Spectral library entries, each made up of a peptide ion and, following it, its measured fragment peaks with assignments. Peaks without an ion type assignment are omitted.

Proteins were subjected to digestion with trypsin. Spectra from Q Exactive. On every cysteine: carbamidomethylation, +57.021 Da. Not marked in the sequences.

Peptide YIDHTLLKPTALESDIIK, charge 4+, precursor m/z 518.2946
102.054 9.91 (imm. E)
110.072 14.61 (imm. H)
129.102 36.50 (y1-H2O)
130.087 17.46 (y1-NH3)
136.076 100.00 (imm. Y)
147.113 23.95 (y1)
242.186 6.99 (y2-H2O)
249.160 21.25 (a2)
252.134 4.57 (internal PTA-H2O)
260.198 17.48 (y2)
270.145 4.60 (internal PTA)
314.099 2.93 (internal ESD-H2O)
316.152 7.78 (internal SDI)
332.108 7.35 (internal ESD)
373.280 5.30 (y3)
445.191 6.05 (internal LESD)
467.223 5.91 (internal IDHT)
488.309 3.56 (y4)
575.339 14.25 (y5)
630.288 8.22 (b5)
686.365 5.86 (y6-H2O)
704.383 13.85 (y6)
725.361 2.78 (b6-H2O)
743.369 4.34 (b6)
817.464 2.93 (y7)
856.454 13.05 (b7)
1068.593 2.65 (y10-H2O)
1086.594 4.79 (y10)
Chance of being right: 0.99

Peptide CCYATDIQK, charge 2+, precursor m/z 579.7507
84.044 16.88 (imm. Q-NH3)
84.081 40.13 (imm. K-NH3)
86.097 59.20 (imm. L/I)
101.072 28.66 (imm. Q)
129.102 53.80 (y1-H2O)
130.086 31.10 (y1-NH3)
133.043 73.08 (a1)
136.076 49.41 (imm. Y)
147.113 50.92 (y1)
173.093 7.68 (internal AT)
207.113 8.71 (internal YA-CO)
217.082 9.46 (internal TD)
235.108 20.13 (internal YA)
242.150 16.60 (internal IQ)
257.161 40.28 (y2-H2O)
258.145 70.57 (y2-NH3)
270.109 12.30 (internal ATD-H2O)
275.172 39.32 (y2)
288.119 21.43 (internal ATD)
293.074 20.78 (a2)
296.106 14.26 (internal CY-CO)
321.069 79.60 (b2)
324.102 7.97 (internal CY)
330.167 11.12 (internal TDI)
388.255 39.15 (y3)
395.140 14.12 (internal CYA)
401.203 13.69 (internal ATDI)
451.183 33.26 (internal YATD)
484.132 54.68 (b3)
503.282 25.17 (y4)
555.172 13.66 (b4)
604.330 68.69 (y5)
675.368 87.46 (y6)
753.234 27.76 (b6-H2O)
771.242 12.74 (b6)
821.411 8.18 (y7-NH3)
838.431 100.00 (y7)
998.465 23.64 (y8)
Chance of being right: 0.99